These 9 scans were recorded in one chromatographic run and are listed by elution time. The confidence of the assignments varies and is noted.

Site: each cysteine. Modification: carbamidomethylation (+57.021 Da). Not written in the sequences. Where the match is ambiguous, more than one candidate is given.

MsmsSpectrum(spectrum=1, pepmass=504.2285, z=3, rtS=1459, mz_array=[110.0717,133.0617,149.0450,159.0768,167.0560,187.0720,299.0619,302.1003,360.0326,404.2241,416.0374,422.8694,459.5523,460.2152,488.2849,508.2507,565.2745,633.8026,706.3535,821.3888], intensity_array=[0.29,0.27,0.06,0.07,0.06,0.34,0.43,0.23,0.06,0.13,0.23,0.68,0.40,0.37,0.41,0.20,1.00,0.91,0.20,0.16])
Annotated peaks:
mz,ion
404.2241,y(4)
508.2507,y(9)^2+
565.2745,y(10)^2+ +N
633.8026,y(11)^2+ +H
422.8694,y(11)^3+
110.0717,imm H
Peptide matches:
  DQHNRPQDDTAGR as its M+1 isotope | 80%
  DQ(deam)HNRPQDDTAGR | 5%
Observed mass: 1509.664 Da (M+1 peak)

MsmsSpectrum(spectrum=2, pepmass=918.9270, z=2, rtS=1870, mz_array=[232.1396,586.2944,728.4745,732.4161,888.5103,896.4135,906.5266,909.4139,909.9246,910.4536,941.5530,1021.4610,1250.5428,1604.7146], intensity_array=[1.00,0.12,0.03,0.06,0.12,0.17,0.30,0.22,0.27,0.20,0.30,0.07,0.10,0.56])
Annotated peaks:
mz,ion
232.1396,y(2) +GR
1021.4610,y(11)
1250.5428,y(13) +TQ
586.2944,b(6)
1604.7146,b(17)
909.4139,parent-H2O^2+
909.9246,parent-NH3^2+
Peptide matches:
  GVTGRDTQPSTSGGTSDGR as its M+1 isotope | 60%
  something unlisted | 40%
Observed mass: 1835.839 Da (M+1 peak)

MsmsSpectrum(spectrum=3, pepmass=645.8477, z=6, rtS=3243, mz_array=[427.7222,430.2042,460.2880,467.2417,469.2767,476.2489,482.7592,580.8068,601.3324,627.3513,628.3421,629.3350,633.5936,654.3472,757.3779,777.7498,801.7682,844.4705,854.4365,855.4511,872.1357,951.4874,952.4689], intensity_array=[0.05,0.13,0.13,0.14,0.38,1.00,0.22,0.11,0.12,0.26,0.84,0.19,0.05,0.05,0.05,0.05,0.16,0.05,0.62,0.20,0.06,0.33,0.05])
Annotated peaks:
mz,ion
469.2767,y(4)
757.3779,y(7) +SNS
854.4365,y(8) +P
427.7222,y(8)^2+
951.4874,y(9) +P
476.2489,y(9)^2+
467.2417,y(9)-H2O^2+
Peptide matches:
  AKPQPPKPEKKPEPPKEAPPTEQTVDAPPSNSPPQK as its M+3 isotope | 60%
  something unlisted | 40%
Observed mass: 3869.043 Da (M+3 peak)

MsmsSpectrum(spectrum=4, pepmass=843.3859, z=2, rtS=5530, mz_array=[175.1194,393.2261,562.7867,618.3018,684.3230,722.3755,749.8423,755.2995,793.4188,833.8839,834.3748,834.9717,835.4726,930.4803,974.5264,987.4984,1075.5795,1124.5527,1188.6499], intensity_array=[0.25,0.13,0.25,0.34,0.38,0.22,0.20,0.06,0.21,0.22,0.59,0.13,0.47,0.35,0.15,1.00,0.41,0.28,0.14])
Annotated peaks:
mz,ion
175.1194,y(1) +R
393.2261,y(3) +AF
722.3755,y(6) +SIE
793.4188,y(7) +A
930.4803,y(8) +H
987.4984,y(9) +G
1124.5527,y(10) +H
562.7867,y(10)^2+
684.3230,y(12)^2+ +DQ
749.8423,y(13)^2+ +M
755.2995,b(6)
618.3018,y(11)-NH3^2+
833.8839,parent-H2O^2+
834.3748,parent-NH3^2+
Peptide matches:
  WMDQHGHASIEAFR as its M+1 isotope | 50%
  WMDQHGHATVEAFR as its M+1 isotope | 40%
Observed mass: 1684.757 Da (M+1 peak)

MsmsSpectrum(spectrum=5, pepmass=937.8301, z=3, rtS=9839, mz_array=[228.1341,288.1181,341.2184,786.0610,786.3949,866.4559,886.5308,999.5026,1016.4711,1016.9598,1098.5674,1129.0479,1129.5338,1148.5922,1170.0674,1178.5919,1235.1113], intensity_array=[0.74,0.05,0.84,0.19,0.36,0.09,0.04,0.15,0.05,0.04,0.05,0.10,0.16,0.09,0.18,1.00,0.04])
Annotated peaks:
mz,ion
999.5026,y(17)^2+
1178.5919,y(20)^2+ +PFN
1235.1113,y(21)^2+ +I
228.1341,b(2) +IN
341.2184,b(3) +L
1170.0674,y(20)-NH3^2+
Peptide matches:
  INLIPFNPFPHSGYERPSNNAIRR as its M+2 isotope | 60%
  something unlisted | 40%
Observed mass: 2810.468 Da (M+2 peak)

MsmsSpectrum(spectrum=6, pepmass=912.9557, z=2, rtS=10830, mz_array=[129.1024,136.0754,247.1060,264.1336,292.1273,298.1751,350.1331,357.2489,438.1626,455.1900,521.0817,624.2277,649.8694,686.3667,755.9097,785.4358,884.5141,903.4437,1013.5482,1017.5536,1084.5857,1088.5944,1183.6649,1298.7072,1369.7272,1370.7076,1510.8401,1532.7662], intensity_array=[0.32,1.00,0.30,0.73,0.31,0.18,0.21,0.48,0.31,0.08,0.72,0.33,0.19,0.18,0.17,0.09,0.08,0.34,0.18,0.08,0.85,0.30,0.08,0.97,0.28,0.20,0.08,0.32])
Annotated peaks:
mz,ion
357.2489,y(3) +PLK
686.3667,y(6) +AEE
785.4358,y(7) +V
884.5141,y(8) +V
1013.5482,y(9) +E
1084.5857,y(10) +A
1183.6649,y(11) +V
1298.7072,y(12) +D
1369.7272,y(13) +A
1532.7662,y(14) +Y
292.1273,b(2) +QY
455.1900,b(3) +Y
129.1024,y(1)-H2O
438.1626,b(3)-NH3
624.2277,b(5)-NH3
264.1336,a(2)
903.4437,parent-H2O^2+
350.1331,int. YAD
136.0754,imm Y
Peptide matches:
  QYYADVAEVVAEEPLK as its M+1 isotope | 98%
Modifications: none
Chemical formula: C83H126N18O28
Bonds covered: 10 of 15
Observed mass: 1823.897 Da (M+1 peak)

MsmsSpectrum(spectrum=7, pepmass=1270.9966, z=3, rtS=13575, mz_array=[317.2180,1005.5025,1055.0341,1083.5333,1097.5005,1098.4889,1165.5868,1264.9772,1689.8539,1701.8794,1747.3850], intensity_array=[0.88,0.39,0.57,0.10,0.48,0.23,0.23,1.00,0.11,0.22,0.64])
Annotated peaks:
mz,ion
317.2180,y(3) +GLK
1701.8794,y(16)
1005.5025,b(18)^2+
1055.0341,b(19)^2+ +V
1083.5333,b(20)^2+ +G
1689.8539,b(31)^2+
1747.3850,b(32)^2+ +D
1264.9772,parent-NH3^3+
Peptide matches:
  LYRHDIMGSIAHATMLAQVGVLSDAERDTIIDGLK as its M+1 isotope | 60%
  something unlisted | 40%
Observed mass: 3809.968 Da (M+1 peak)

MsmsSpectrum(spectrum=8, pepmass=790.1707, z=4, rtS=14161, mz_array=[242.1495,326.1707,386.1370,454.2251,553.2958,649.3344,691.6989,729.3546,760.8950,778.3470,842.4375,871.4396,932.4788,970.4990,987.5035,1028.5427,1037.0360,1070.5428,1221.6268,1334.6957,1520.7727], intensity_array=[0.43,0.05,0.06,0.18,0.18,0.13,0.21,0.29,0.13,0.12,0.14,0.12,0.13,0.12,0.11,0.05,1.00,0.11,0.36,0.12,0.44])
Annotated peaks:
mz,ion
1221.6268,y(10)
1334.6957,y(11) +I
1520.7727,y(12) +W
760.8950,y(12)^2+
1037.0360,y(17)^2+
691.6989,y(17)^3+
242.1495,b(2) +LQ
871.4396,b(9)
970.4990,b(10) +V
1028.5427,y(17)-NH3^2+
326.1707,int. PLD
454.2251,int. PLDQ
553.2958,int. PLDQV
Peptide matches:
  LQPGTATMAVIPLDQVWIDANFKETQLR as its M+2 isotope | 70%
  LQPGTATMAVIPLNEVWIDANFKETQLR as its M+2 isotope | 20%
Observed mass: 3156.654 Da (M+2 peak)

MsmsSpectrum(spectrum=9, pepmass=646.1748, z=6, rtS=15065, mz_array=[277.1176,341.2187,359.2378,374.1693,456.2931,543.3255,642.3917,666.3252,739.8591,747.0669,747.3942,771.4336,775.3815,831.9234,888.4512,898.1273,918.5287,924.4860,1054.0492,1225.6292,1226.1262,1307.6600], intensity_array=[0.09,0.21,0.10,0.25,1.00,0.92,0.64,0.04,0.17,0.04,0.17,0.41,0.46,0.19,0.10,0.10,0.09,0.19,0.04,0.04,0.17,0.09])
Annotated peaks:
mz,ion
359.2378,y(3) +LAR
456.2931,y(4) +P
543.3255,y(5) +S
642.3917,y(6) +V
771.4336,y(7) +E
1307.6600,y(11)
341.2187,b(3) +LQV
277.1176,int. FE
374.1693,int. PFE
Peptide matches:
  LQVMIFEELVEHKLEQPHFITEYPFEVSPLAR as its M+3 isotope | 60%
  something unlisted | 40%
Observed mass: 3871.005 Da (M+3 peak)

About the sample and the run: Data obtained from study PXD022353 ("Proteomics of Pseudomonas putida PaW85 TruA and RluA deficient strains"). Material from Pseudomonas putida KT2440 was analysed. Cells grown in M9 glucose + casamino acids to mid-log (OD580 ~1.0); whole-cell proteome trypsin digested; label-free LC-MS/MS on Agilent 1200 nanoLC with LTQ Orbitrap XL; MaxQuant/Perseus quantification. The sample: strain: PaW85 (KT2440 isogenic); material: whole cells; genotype: wild type; medium: M9 glucose + casamino acids; time: mid-log phase. Proteins were proteolysed with trypsin. Measurements were performed with LTQ Orbitrap XL as the instrument.